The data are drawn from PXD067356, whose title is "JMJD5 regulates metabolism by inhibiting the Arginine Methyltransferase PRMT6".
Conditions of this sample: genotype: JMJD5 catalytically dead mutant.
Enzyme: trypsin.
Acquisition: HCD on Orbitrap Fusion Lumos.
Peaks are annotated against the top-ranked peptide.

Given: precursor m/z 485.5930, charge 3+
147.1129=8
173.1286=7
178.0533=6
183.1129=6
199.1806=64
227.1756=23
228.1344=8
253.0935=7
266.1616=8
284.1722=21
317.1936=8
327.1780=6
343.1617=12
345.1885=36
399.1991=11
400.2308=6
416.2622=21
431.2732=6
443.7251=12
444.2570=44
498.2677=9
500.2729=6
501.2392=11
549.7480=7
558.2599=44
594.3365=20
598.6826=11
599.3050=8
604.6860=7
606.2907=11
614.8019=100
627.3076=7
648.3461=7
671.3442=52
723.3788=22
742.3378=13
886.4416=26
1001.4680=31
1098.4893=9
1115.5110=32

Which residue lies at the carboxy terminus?
K = lysine.

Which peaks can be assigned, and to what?
147.11 [y1 +K] | 431.27 [y3 +RQ] | 594.34 [y4 +Y] | 723.38 [y5 +E] | 886.44 [y6 +Y] | 443.73 [y6(2+)] | 1001.47 [y7 +D] | 501.24 [y7(2+)] | 1115.51 [y8 +N] | 558.26 [y8(2+)] | 614.80 [y9(2+) +L] | 671.34 [y10(2+) +L] | 227.18 [b2 +IL] | 1098.49 [y8-17] | 549.75 [y8-17(2+)] | 606.29 [y9-17(2+)] | 199.18 [a2] | 228.13 [internal-LN] | 343.16 [internal-LND]

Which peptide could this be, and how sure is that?
* ILLNDYEYRQK	99%
Further peaks fit a co-eluting peptide: RSTVFGTLHVAHSSSLDEVDHK (5+, m/z 485.25): 284.17 [y2] | 345.19 [b3] | 399.20 [y3] | 444.26 [b4] | 498.27 [y4] | 627.31 [y5] | 648.35 [b6] | 742.34 [y6]